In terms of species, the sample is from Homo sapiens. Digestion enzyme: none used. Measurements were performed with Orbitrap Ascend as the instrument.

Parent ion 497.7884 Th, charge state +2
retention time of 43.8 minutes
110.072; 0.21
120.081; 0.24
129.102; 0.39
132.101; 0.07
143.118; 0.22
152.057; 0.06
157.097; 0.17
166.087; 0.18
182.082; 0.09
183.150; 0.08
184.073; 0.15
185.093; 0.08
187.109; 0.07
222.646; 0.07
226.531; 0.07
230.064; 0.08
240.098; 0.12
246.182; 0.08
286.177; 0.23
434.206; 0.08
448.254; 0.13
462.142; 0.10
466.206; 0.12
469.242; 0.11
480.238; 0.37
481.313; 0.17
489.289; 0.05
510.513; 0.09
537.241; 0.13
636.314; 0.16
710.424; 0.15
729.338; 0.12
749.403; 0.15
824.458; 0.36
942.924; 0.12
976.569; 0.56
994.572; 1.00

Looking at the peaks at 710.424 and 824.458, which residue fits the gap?
Subtraction gives 114.034, which matches the residue mass of asparagine (N) (114.043).

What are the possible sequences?
AVNDHVLKV (prob. 95%)

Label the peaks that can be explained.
[(110.072, "imm. H"), (143.118, "a2"), (246.182, "y2"), (466.206, "internal-VNDH"), (537.241, "b5"), (636.314, "b6"), (710.424, "y6"), (749.403, "b7"), (824.458, "y7"), (994.572, "p")]

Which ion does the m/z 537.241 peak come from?
m/z 537.241 corresponds to b5, i.e. the first 5 residues (AVNDH), charge 1+.

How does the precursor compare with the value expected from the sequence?
The theoretical m/z is 497.7876, which gives an error of +1.5 ppm.